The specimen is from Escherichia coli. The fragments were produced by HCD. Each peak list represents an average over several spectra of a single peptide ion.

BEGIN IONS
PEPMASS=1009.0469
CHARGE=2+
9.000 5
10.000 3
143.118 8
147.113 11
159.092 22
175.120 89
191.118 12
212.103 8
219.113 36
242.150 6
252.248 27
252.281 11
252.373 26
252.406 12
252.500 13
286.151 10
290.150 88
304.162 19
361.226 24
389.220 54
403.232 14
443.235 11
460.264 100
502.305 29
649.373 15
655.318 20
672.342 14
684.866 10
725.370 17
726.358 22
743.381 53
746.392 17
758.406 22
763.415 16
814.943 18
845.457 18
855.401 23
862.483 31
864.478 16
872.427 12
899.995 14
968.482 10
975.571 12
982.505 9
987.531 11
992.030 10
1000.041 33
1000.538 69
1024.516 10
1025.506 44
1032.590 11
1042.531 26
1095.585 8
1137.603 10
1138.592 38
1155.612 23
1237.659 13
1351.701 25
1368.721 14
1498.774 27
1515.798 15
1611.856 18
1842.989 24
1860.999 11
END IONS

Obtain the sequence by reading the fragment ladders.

A neutral mass of 2016.079 Da follows from the precursor at m/z 1009.0469 with charge 2+.

Take water plus a proton (19.018) as the start and read the y series from the C-terminus:
y1 175.120: +156.102 = R
y2 304.162: +129.042 = E
y3 460.264: +156.102 = R
y5 672.342: +212.078 = tentatively D + P, order unknown
y6 743.381: +71.039 = A
y7 872.427: +129.046 = E
y9 1042.531: +170.104 = tentatively A + V, or G + L/I, order unknown
y10 1155.612: +113.081 = L/I
y12 1368.721: +213.109 = tentatively G + R, or N + V, order unknown
y13 1515.798: +147.077 = F
From the last y ion up to MH+: 501.29 = residues left unassigned

Starting from a proton (1.007), the b series reads from the N-terminus:
b2 219.113: +218.106 = tentatively A + F, order unknown
b3 290.150: +71.037 = A
b4 389.220: +99.070 = V
b5 502.305: +113.085 = L/I
b6 649.373: +147.068 = F
b7 763.415: +114.042 = N
b8 862.483: +99.068 = V
b9 975.571: +113.088 = L/I
b10 1032.590: +57.019 = G
b 1842.989: +810.399 = residues left unassigned
From the last b ion up to MH+ less water: 156.09 = R

From b 1032.590, y 872.427 and the neutral mass: 113.08 = L/I

That gives [218.106 Da]AVLFNVLGLEA[212.078 Da]RER; these steps do not settle the rest. L is written for L/I.

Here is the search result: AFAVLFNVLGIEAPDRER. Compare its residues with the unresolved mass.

AF accounts for the 218.106 gap (calc. 218.106).
PD accounts for the 212.078 gap (calc. 212.080).
Whole peptide: calculated 2016.079 Da, measured 2016.079.

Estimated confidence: 0.99
Fragment annotation: 175.120 [y1], 191.118 [a2], 219.113 [b2], 286.151 [y2-H2O], 290.150 [b3], 304.162 [y2], 361.226 [a4], 389.220 [b4], 443.235 [y3-NH3], 460.264 [y3], 502.305 [b5], 649.373 [b6], 655.318 [y5-NH3], 672.342 [y5], 684.866 [y12++], 725.370 [y6-H2O], 726.358 [y6-NH3], 743.381 [y6], 746.392 [b7-NH3], 758.406 [y13++], 763.415 [b7], 814.943 [y14++], 845.457 [b8-NH3], 855.401 [y7-NH3], 862.483 [b8], 864.478 [y15++], 872.427 [y7], 899.995 [y16++], 968.482 [y8-NH3], 975.571 [b9], 1000.041 [p-H2O++], 1000.538 [p-NH3++], 1024.516 [y9-H2O], 1025.506 [y9-NH3], 1032.590 [b10], 1042.531 [y9], 1137.603 [y10-H2O], 1138.592 [y10-NH3], 1155.612 [y10], 1237.659 [y11-NH3], 1351.701 [y12-NH3], 1368.721 [y12], 1498.774 [y13-NH3], 1515.798 [y13], 1611.856 [y14-NH3], 1842.989 [b17]